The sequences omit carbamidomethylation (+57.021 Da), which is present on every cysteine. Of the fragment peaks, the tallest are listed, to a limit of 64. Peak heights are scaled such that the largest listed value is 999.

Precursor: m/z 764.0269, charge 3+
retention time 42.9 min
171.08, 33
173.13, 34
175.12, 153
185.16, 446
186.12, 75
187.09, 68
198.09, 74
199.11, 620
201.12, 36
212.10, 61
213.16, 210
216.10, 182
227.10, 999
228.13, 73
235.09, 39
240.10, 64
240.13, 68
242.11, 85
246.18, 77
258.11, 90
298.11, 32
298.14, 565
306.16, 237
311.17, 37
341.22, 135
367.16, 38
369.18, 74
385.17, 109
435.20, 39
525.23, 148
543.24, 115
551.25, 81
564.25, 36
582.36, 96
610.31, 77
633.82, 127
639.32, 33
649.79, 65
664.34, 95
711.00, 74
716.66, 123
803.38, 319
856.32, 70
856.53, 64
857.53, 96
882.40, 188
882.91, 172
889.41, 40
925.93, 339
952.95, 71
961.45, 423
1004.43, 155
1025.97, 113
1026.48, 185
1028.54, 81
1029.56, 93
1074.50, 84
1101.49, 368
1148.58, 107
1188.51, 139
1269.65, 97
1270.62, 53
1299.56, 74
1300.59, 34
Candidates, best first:
  AAPEASGTPSSDAVSRLEEEMR, firm
PTMs: none
Calculated mass: 2289.0543 Da
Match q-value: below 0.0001
Source protein: Coronin-1A (CORO1A, P31146)
Position in protein: 417-438
Annotation:
171.08, 33 <none>
173.13, 34 <none>
175.12, 153 <y1>
185.16, 446 <none>
186.12, 75 <none>
187.09, 68 <none>
198.09, 74 <ASG-H2O internal>
199.11, 620 <none>
201.12, 36 <none>
212.10, 61 <none>
213.16, 210 <none>
216.10, 182 <ASG internal>
227.10, 999 <none>
228.13, 73 <none>
235.09, 39 <none>
240.10, 64 <none>
240.13, 68 <b3>
242.11, 85 <none>
246.18, 77 <none>
258.11, 90 <none>
298.11, 32 <none>
298.14, 565 <APE internal>
306.16, 237 <y2>
311.17, 37 <none>
341.22, 135 <none>
367.16, 38 <none>
369.18, 74 <b4>
385.17, 109 <PEAS internal>
435.20, 39 <y3>
525.23, 148 <none>
543.24, 115 <PEASGT internal>
551.25, 81 <none>
564.25, 36 <y4>
582.36, 96 <none>
610.31, 77 <y10++>
633.82, 127 <none>
639.32, 33 <none>
649.79, 65 <none>
664.34, 95 <none>
711.00, 74 <none>
716.66, 123 <y20+++>
803.38, 319 <y14++>
856.32, 70 <none>
856.53, 64 <none>
857.53, 96 <none>
882.40, 188 <none>
882.91, 172 <none>
889.41, 40 <none>
925.93, 339 <y17++>
952.95, 71 <none>
961.45, 423 <y18++>
1004.43, 155 <none>
1025.97, 113 <y19++>
1026.48, 185 <y19++ M+1>
1028.54, 81 <none>
1029.56, 93 <none>
1074.50, 84 <y20++>
1101.49, 368 <y21-NH3++>
1148.58, 107 <y9>
1188.51, 139 <none>
1269.65, 97 <none>
1270.62, 53 <none>
1299.56, 74 <none>
1300.59, 34 <none>

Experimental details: Sample species: Homo sapiens. Experimental condition: strain: M9-ENL1; material: cell lysate; extract: neutravidin pull-down with biotinylated micheliolide probe. The enzyme used for digestion was trypsin. These are HCD spectra acquired on Q Exactive Plus.